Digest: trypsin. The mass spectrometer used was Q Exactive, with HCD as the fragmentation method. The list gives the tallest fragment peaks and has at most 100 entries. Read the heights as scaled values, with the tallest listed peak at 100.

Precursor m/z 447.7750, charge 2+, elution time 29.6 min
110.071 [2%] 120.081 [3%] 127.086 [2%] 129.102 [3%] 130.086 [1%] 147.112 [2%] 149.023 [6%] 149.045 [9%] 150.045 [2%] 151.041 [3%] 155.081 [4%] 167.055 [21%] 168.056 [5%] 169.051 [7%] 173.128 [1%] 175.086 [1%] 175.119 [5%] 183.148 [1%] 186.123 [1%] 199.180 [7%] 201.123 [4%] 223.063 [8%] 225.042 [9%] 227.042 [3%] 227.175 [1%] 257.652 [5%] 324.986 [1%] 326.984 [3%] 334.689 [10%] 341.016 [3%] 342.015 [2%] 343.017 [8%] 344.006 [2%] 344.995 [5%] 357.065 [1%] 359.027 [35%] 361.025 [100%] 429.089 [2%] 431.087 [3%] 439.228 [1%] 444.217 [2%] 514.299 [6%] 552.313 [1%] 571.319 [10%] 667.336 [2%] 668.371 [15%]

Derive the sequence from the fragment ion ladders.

At charge 2+, a precursor m/z of 447.7750 gives a neutral mass of 893.535 Da.

Reading from the C-terminal end, the y series starts at water plus a proton (19.018):
y1 175.119: +156.101 = R
y 514.299: +339.180 = a stretch that the mass alone does not identify
y 571.319: +57.020 = G
y 668.371: +97.052 = P
Subtracting the last y ion from MH+: 226.17 = maybe L/I + L/I

Together the steps give (226.17 Da)PG(339.180 Da)R, with each open stretch written as its mass.

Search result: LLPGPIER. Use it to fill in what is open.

226.17 Da is LL, whose residues add up to 226.168.
339.180 Da is PIE, whose residues add up to 339.179.
The whole peptide comes to 893.533 Da, against 893.535 measured.

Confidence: 95%
Labelled peaks: 668.371 [y6], 571.319 [y5], 334.689 [y6^2], 199.180 [a2], 514.299 [y4], 175.119 [y1], 257.652 [y4^2], 227.175 [b2]